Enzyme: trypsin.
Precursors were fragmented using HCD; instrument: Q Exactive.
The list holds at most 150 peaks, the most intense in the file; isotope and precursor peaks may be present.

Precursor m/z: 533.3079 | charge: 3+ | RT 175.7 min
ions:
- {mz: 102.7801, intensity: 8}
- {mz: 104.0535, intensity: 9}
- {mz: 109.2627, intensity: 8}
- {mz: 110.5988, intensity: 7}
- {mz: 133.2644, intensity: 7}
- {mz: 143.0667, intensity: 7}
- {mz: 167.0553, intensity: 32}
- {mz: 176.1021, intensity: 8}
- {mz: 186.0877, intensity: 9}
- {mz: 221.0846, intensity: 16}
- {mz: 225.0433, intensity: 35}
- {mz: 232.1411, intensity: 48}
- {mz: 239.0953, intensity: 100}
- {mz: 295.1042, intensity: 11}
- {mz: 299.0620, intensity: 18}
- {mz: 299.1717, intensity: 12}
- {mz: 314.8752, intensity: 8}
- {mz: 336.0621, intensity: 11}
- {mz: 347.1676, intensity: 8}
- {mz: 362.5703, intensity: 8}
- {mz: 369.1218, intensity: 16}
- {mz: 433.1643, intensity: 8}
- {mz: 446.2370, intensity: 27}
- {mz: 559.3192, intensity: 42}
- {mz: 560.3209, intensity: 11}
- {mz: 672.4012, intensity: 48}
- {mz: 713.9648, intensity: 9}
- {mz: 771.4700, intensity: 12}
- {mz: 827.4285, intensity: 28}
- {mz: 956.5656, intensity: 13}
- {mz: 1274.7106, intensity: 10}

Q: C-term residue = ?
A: Arginine [R].

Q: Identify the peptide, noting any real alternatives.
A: QGIPFVGQVLLVDGR
Confidence: confident, 99%

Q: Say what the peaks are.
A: 186.09 is b2; 232.14 is y2; 299.17 is b3; 347.17 is y3; 446.24 is y4; 559.32 is y5; 560.32 is y5 isotope; 672.40 is y6; 771.47 is y7; 956.57 is y9

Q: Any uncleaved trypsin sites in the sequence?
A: None.

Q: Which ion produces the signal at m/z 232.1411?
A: The peak at m/z 232.1411 is y2: the last 2 residues (GR), charge 1+.

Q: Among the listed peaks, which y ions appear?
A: y2, y3, y4, y5, y6, y7 and y9.

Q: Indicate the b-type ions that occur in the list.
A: b2 and b3.